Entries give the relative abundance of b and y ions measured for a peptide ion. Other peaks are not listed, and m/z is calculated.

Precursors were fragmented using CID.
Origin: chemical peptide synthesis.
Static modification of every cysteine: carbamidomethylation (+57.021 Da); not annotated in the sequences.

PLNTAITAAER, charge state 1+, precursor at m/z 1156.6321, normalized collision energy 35
m/z 497.272, intensità 100 <b5>
m/z 982.520, intensità 84 <b10>
m/z 610.356, intensità 78 <b6>
m/z 832.452, intensità 77 <y8>
m/z 731.405, intensità 75 <y7>
m/z 946.495, intensità 69 <y9>
m/z 853.478, intensità 57 <b9>
m/z 426.235, intensità 55 <b4>
m/z 547.283, intensità 51 <y5>
m/z 782.441, intensità 49 <b8>
m/z 711.404, intensità 40 <b7>
m/z 446.236, intensità 34 <y4>
m/z 660.367, intensità 34 <y6>
m/z 1059.579, intensità 34 <y10>
m/z 325.187, intensità 25 <b3>
m/z 375.199, intensità 12 <y3>

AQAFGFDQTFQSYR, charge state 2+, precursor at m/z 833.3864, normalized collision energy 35
m/z 1248.564, intensità 100 <y10>
m/z 733.839, intensità 99 <y12++>
m/z 1044.474, intensità 87 <y8>
m/z 425.214, intensità 49 <y3>
m/z 553.273, intensità 46 <y4>
m/z 801.389, intensità 45 <y6>
m/z 700.341, intensità 44 <y5>
m/z 929.448, intensità 42 <y7>
m/z 1395.633, intensità 40 <y11>
m/z 698.320, intensità 39 <y11++>
m/z 1191.543, intensità 33 <y9>
m/z 1466.670, intensità 30 <y12>
m/z 1241.559, intensità 26 <b11>
m/z 271.140, intensità 16 <b3>
m/z 622.298, intensità 16 <b6>
m/z 737.325, intensità 16 <b7>
m/z 1113.500, intensità 16 <b10>
m/z 966.432, intensità 15 <b9>
m/z 338.182, intensità 11 <y2>
m/z 418.208, intensità 11 <b4>
m/z 865.384, intensità 10 <b8>
m/z 1491.654, intensità 8 <b13>
m/z 475.230, intensità 7 <b5>
m/z 1328.591, intensità 7 <b12>
m/z 797.868, intensità 5 <y13++>
m/z 624.786, intensità 4 <y10++>
m/z 596.275, intensità 2 <y9++>

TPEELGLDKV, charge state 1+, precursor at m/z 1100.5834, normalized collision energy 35
m/z 855.409, intensità 100 <b8>
m/z 983.504, intensità 52 <b9>
m/z 773.440, intensità 42 <y7>
m/z 902.483, intensità 31 <y8>
m/z 644.398, intensità 24 <y6>
m/z 740.383, intensità 23 <b7>
m/z 531.314, intensità 19 <y5>
m/z 570.277, intensità 14 <b5>
m/z 627.298, intensità 12 <b6>
m/z 457.193, intensità 8 <b4>
m/z 999.536, intensità 7 <y9>
m/z 361.208, intensità 2 <y3>
m/z 474.292, intensità 2 <y4>
m/z 328.150, intensità 1 <b3>

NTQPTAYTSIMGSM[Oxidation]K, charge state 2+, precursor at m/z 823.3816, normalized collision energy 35
m/z 1302.607, intensità 100 <y12>
m/z 1033.469, intensità 19 <y9>
m/z 715.836, intensità 16 <y13++>
m/z 769.358, intensità 14 <y7>
m/z 870.406, intensità 14 <y8>
m/z 651.807, intensità 11 <y12++>
m/z 569.242, intensità 10 <y5>
m/z 776.357, intensità 8 <b7>
m/z 438.202, intensità 7 <y4>
m/z 766.360, intensità 7 <y14++>
m/z 344.156, intensità 5 <b3>
m/z 613.294, intensità 5 <b6>
m/z 1104.506, intensità 5 <y10>
m/z 1077.521, intensità 4 <b10>
m/z 682.326, intensità 3 <y6>
m/z 1208.562, intensità 3 <b11>
m/z 1430.665, intensità 3 <y13>
m/z 381.180, intensità 2 <y3>
m/z 603.281, intensità 2 <y11++>
m/z 877.405, intensità 2 <b8>
m/z 964.437, intensità 2 <b9>
m/z 1205.554, intensità 2 <y11>
m/z 1499.651, intensità 2 <b14>
m/z 1265.583, intensità 1 <b12>
m/z 1352.615, intensità 1 <b13>